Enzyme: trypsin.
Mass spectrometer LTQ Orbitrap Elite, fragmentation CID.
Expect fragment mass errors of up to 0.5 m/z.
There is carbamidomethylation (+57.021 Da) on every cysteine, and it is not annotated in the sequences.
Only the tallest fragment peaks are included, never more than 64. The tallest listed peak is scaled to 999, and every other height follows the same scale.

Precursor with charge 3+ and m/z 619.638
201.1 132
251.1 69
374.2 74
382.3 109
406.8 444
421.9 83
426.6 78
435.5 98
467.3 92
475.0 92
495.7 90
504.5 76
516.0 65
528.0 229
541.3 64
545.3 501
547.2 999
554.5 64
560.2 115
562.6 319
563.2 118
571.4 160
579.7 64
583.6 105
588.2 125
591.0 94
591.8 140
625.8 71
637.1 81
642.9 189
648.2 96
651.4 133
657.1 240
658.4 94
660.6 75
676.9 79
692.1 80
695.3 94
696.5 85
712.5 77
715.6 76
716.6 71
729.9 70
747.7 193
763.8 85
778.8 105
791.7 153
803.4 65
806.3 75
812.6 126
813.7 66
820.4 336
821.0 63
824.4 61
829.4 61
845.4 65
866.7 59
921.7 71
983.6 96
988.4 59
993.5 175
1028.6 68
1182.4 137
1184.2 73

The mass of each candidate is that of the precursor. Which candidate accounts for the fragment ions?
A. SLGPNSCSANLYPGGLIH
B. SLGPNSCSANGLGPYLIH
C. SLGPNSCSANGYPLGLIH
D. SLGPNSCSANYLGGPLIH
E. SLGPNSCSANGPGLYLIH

SLGPNSCSANGPGLYLIH, candidate E.

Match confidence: 99%
Peak annotations: y4 545.3, y7++ 406.8, y11-H2O++ or b12-H2O++ 562.6, b14++ 657.1, y10++ 528.0, y11++ 571.4, y12++ 651.4, b2 201.1, y7 812.6, y3 382.3, y8++ 435.5, y9 983.6, y5 658.4, y13++ 695.3, y2-H2O 251.1, y7 M+1 813.7, b8 803.4, b10 988.4